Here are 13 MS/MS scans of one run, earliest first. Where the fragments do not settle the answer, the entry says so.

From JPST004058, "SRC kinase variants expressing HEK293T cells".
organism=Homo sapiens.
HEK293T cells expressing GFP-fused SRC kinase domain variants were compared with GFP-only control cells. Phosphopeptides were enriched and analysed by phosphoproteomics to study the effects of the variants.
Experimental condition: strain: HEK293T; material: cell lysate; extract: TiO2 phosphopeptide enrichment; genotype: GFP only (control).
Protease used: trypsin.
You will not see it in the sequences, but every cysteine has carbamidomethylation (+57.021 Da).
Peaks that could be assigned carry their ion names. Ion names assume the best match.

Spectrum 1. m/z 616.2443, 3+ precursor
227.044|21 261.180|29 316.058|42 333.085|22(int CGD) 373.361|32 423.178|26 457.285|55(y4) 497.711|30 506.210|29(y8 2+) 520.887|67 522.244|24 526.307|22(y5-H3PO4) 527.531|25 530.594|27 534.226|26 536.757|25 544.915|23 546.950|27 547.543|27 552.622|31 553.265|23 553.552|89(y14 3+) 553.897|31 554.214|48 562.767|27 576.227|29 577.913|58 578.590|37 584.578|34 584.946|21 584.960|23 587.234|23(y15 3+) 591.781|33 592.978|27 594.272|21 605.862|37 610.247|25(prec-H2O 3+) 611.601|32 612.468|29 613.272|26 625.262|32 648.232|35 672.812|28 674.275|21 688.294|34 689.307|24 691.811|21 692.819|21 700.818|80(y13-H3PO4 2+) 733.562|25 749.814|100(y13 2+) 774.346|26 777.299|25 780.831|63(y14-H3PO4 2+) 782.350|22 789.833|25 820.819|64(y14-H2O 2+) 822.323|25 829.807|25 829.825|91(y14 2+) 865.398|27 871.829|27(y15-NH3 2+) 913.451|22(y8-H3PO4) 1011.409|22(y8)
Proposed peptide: STCGDSEVEEES(ph)PGKR (90%)

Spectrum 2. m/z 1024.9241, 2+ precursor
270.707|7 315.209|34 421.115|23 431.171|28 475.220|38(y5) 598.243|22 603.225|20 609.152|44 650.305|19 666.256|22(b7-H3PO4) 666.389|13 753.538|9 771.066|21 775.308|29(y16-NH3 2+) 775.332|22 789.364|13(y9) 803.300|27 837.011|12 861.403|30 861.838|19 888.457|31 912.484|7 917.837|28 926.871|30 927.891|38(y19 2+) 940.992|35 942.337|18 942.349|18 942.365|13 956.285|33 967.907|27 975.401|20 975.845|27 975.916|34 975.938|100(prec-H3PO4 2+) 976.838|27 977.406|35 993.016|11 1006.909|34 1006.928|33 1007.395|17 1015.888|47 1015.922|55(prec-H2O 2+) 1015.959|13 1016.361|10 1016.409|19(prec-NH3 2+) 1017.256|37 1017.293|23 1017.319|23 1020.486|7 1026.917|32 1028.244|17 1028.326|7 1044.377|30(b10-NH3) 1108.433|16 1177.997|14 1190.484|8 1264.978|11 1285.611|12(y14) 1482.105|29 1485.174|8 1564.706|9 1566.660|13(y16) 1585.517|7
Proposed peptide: GHNSSNS(ph)PSLQAGGAEGAGDR (40%) / GHNS(ph)SNSPSLQAGGAEGAGDR (30%) / GHNSS(ph)NSPSLQAGGAEGAGDR (20%)
The peaks do not settle the modification site.

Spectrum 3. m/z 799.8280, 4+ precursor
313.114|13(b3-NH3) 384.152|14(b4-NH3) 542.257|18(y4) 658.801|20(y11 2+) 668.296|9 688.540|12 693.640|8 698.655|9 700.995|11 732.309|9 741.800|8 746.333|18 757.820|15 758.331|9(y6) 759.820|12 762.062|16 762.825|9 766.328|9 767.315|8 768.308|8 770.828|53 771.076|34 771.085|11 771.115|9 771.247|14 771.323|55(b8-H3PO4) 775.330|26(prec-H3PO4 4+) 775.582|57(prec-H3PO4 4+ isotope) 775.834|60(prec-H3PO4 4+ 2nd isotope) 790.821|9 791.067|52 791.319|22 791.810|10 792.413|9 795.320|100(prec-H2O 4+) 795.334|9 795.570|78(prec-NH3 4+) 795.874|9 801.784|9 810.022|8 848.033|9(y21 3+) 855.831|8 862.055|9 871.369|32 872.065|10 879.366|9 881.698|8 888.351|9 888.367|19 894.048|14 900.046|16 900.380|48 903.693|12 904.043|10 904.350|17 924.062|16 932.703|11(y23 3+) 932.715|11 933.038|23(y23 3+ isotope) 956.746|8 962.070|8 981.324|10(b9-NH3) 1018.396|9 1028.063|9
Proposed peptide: QSNAS(ph)SDVEVEEKETS(ph)VSKEDTDHEEK (25%) / QSNASS(ph)DVEVEEKETS(ph)VSKEDTDHEEK (25%) / QSNAS(ph)SDVEVEEKET(ph)SVSKEDTDHEEK (10%) / QSNASS(ph)DVEVEEKET(ph)SVSKEDTDHEEK (10%)
The peaks do not settle the modification site.

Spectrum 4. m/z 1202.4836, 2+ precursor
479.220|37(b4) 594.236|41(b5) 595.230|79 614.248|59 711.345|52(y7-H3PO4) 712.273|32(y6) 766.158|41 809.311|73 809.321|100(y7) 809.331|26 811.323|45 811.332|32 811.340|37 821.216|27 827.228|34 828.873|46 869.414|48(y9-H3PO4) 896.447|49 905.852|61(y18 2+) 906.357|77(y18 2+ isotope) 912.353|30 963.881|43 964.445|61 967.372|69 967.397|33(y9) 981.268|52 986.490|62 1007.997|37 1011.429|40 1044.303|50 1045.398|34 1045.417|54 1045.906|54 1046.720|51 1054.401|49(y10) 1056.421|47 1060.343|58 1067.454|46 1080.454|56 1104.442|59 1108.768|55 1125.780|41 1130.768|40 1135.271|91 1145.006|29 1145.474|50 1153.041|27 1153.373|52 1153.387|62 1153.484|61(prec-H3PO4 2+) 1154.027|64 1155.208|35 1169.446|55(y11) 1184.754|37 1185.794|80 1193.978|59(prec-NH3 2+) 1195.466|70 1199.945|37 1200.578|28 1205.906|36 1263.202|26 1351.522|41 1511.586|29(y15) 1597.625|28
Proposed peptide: SEVYDPSDPTGSDSSAPGSS(ph)PER (75%) / SEVYDPSDPTGSDSSAPGS(ph)SPER (15%)
The peaks do not settle the modification site.

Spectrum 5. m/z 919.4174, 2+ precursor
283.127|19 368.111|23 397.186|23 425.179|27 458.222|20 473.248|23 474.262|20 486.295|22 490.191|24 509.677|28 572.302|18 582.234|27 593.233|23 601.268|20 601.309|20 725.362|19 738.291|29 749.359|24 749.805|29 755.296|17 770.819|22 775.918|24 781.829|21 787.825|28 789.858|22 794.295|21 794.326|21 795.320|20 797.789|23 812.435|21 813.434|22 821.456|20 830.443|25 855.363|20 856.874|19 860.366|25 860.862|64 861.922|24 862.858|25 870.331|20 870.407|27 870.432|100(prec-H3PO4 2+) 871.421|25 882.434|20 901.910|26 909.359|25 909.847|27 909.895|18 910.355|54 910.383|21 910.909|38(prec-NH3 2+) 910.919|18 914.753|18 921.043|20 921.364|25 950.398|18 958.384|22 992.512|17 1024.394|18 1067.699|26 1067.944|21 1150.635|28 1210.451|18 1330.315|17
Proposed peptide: T(ph)RS(ph)PSPTLGESLAPHK (15%) / TRS(ph)PSPTLGES(ph)LAPHK (10%) / TRS(ph)PSPT(ph)LGESLAPHK (5%) / TRS(ph)PS(ph)PTLGESLAPHK (5%)
The peaks do not settle the modification site.

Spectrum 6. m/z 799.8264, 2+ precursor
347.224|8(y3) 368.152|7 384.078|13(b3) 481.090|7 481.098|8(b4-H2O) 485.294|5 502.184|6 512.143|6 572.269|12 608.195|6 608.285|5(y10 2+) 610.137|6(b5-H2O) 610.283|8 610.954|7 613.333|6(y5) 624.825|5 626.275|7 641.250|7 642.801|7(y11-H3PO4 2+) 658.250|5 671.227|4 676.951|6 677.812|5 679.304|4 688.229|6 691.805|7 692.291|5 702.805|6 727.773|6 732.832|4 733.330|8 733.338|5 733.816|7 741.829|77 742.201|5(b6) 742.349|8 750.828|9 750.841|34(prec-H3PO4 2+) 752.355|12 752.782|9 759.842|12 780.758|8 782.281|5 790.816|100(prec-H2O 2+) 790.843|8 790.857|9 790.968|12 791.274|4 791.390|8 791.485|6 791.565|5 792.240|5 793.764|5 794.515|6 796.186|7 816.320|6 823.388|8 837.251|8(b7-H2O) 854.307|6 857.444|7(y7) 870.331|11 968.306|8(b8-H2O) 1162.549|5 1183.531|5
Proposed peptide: ESS(ph)DENLMEHSLK (75%) / ES(ph)SDENLMEHSLK (15%)
The peaks do not settle the modification site.

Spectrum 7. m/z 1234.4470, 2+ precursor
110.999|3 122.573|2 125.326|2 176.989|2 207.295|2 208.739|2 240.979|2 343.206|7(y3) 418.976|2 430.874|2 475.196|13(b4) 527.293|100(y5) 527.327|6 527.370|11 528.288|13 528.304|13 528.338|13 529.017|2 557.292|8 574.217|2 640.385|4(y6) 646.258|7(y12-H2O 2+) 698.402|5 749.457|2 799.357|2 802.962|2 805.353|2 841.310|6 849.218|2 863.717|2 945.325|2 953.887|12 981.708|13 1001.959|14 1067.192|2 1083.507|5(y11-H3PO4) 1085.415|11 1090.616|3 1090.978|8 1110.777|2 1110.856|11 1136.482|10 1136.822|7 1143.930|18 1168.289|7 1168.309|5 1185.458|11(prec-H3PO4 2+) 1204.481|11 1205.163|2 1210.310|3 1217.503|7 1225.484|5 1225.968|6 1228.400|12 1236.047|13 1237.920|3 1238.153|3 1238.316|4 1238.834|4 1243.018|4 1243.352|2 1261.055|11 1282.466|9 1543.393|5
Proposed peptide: SNCLGTDEDS(ph)QDSS(ph)DGIPSAPR (20%) / SNCLGTDEDS(ph)QDS(ph)SDGIPSAPR (10%) / SNCLGT(ph)DEDSQDSS(ph)DGIPSAPR (10%) / SNCLGT(ph)DEDSQDS(ph)SDGIPSAPR (5%)
The peaks do not settle the modification site.

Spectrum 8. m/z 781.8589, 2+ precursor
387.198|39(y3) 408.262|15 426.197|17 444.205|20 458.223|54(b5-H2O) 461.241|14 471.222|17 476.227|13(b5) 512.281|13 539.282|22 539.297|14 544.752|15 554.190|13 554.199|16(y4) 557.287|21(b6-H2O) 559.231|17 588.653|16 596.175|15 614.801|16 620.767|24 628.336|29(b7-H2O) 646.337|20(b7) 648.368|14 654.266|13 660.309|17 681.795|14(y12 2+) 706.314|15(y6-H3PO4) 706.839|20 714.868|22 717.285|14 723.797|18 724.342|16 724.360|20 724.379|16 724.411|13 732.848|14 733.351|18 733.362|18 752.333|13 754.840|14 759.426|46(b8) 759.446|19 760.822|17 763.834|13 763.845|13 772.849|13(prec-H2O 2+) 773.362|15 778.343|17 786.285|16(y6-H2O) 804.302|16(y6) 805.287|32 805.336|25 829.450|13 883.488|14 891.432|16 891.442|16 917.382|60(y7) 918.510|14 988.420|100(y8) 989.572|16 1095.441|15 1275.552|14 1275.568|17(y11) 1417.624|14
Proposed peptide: LSSSTVAISYS(ph)PDR (98%)

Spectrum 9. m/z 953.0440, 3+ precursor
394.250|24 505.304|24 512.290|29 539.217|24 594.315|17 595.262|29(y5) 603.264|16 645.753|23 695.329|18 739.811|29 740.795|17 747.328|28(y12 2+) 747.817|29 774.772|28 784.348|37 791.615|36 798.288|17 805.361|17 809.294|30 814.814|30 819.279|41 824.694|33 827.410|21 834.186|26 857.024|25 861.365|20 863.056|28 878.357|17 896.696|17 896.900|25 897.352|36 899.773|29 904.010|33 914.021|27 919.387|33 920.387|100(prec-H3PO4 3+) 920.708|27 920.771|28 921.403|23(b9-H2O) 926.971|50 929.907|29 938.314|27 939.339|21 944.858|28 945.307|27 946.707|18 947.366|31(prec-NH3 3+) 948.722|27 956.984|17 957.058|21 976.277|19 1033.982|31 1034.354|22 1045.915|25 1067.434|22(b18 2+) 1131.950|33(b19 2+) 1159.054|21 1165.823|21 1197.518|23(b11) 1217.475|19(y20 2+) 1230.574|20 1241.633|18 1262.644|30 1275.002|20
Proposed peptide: TAHNSEADLEES(ph)FNEHELEPSS(ph)PK (30%) / TAHNSEADLEES(ph)FNEHELEPS(ph)SPK (10%) / T(ph)AHNSEADLEESFNEHELEPSS(ph)PK (10%)
The peaks do not settle the modification site.

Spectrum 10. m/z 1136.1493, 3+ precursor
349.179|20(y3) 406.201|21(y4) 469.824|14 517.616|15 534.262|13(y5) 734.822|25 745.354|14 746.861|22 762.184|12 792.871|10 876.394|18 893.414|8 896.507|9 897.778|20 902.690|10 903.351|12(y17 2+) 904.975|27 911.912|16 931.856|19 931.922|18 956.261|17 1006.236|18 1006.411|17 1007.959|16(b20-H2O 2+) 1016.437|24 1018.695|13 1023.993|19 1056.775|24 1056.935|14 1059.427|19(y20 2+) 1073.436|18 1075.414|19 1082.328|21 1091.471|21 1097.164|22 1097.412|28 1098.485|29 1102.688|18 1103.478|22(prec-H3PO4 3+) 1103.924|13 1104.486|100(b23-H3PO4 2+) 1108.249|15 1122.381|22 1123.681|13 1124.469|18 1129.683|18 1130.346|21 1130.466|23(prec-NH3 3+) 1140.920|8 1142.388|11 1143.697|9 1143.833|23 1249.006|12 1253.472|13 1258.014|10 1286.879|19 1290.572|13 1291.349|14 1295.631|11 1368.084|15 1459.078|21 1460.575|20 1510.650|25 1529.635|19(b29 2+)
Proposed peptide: AAFTTPDHAPLS(ph)PQSSVASSGSEQT(ph)EEQGSSR (15%) / AAFTT(ph)PDHAPLSPQSSVASSGSEQT(ph)EEQGSSR (10%)
The peaks do not settle the modification site.

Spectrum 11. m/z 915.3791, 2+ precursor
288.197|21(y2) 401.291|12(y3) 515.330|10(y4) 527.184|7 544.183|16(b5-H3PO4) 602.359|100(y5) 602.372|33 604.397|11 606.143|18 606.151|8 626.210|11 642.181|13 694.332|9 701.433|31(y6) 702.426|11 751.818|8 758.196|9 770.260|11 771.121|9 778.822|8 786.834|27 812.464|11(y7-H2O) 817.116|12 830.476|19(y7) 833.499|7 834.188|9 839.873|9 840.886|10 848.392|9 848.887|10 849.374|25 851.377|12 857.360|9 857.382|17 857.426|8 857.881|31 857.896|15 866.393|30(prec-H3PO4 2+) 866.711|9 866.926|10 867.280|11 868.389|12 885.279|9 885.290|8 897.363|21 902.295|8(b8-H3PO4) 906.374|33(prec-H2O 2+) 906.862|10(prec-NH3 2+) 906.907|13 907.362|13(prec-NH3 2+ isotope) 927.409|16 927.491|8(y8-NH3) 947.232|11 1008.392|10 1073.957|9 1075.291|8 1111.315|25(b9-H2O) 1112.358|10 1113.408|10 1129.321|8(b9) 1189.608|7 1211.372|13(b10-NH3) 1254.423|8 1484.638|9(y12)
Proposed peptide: EESS(ph)EDENEVSNILR (75%) / EES(ph)SEDENEVSNILR (20%)
The peaks do not settle the modification site.

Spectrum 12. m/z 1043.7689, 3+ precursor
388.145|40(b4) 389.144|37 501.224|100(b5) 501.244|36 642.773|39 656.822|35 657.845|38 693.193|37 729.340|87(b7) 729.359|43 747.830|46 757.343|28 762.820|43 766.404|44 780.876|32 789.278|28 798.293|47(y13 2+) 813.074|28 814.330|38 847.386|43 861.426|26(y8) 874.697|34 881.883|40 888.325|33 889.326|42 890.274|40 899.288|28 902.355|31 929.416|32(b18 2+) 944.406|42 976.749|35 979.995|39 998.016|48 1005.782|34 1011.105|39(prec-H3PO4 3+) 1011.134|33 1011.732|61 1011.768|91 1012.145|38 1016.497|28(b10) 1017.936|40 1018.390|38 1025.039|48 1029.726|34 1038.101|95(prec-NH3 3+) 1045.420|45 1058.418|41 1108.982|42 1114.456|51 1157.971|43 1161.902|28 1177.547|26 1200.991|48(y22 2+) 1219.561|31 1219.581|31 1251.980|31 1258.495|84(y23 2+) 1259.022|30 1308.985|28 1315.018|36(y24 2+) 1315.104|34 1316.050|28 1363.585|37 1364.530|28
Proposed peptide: DSQGLLDSSLMASGTAS(ph)RS(ph)EDEESLAGQK (20%) / DSQGLLDSSLMAS(ph)GTASRS(ph)EDEESLAGQK (15%) / DSQGLLDSSLMAS(ph)GTAS(ph)RSEDEESLAGQK (15%) / DSQGLLDSSLMASGT(ph)ASRS(ph)EDEESLAGQK (5%)
The peaks do not settle the modification site.

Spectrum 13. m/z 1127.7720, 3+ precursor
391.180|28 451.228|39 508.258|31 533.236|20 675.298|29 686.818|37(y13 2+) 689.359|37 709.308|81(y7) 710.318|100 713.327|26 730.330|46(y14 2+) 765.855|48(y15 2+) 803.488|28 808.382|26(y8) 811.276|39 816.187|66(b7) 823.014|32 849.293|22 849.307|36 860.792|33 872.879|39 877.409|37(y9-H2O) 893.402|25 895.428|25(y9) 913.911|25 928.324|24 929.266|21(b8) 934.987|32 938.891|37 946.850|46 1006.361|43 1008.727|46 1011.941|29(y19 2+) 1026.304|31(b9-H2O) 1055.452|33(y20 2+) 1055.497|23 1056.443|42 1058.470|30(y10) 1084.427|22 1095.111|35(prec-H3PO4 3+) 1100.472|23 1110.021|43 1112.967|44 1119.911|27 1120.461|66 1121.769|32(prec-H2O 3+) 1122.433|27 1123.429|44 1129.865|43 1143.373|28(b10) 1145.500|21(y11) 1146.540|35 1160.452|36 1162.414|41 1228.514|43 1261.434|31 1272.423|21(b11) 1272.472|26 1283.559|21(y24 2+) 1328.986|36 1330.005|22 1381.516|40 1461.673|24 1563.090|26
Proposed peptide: SSS(ph)EDDDLDVESDFDDASINSYSVSDGSTSR (35%) / SS(ph)SEDDDLDVESDFDDASINSYSVSDGSTSR (30%) / S(ph)SSEDDDLDVESDFDDASINSYSVSDGSTSR (20%)
The peaks do not settle the modification site.